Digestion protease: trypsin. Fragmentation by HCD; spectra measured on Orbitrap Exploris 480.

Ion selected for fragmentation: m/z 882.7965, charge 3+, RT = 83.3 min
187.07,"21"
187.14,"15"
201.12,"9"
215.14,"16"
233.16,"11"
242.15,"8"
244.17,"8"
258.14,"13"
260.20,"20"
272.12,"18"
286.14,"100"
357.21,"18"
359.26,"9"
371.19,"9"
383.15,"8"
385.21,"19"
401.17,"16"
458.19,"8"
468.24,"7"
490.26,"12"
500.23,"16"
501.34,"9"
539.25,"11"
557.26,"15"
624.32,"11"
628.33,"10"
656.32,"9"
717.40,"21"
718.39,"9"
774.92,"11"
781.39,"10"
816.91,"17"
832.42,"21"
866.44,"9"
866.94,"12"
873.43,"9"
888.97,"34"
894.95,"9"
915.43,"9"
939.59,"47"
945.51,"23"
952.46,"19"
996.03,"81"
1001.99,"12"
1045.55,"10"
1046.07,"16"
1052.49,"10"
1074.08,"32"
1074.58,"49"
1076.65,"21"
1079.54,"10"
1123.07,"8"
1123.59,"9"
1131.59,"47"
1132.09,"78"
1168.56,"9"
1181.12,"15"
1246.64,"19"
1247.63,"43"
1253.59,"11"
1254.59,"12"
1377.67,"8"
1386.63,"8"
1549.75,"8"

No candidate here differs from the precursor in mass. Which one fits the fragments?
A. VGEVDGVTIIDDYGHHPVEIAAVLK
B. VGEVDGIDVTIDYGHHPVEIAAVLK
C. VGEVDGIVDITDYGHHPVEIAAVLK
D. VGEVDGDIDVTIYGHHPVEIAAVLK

Option A. Tally of matched b and y ions: 21 for A, 16 for B, 16 for C and 15 for D.

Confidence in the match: almost certain, 99%
Ion assignments: 187.07 internal GE; 187.14 internal TI-CO; 201.12 internal VT; 215.14 internal TI; 242.15 internal AAV; 258.14 a3; 260.20 y2; 272.12 internal VDG; 286.14 b3; 357.21 a4; 359.26 y3; 371.19 internal VDGV; 385.21 b4; 401.17 internal GEVD; 500.23 b5; 501.34 y5; 539.25 b6-H2O; 557.26 b6; 628.33 a7; 656.32 b7; 717.40 y13^2+; 774.92 y14^2+; 832.42 y15^2+; 888.97 y16^2+; 939.59 y9; 945.51 y17^2+; 952.46 b18^2+; 996.03 y18^2+; 1045.55 y19^2+; 1074.08 y20^2+; 1074.58 y20^2+ isotope; 1076.65 y10; 1123.07 y21-NH3^2+; 1131.59 y21^2+; 1132.09 y21^2+ isotope; 1181.12 y22^2+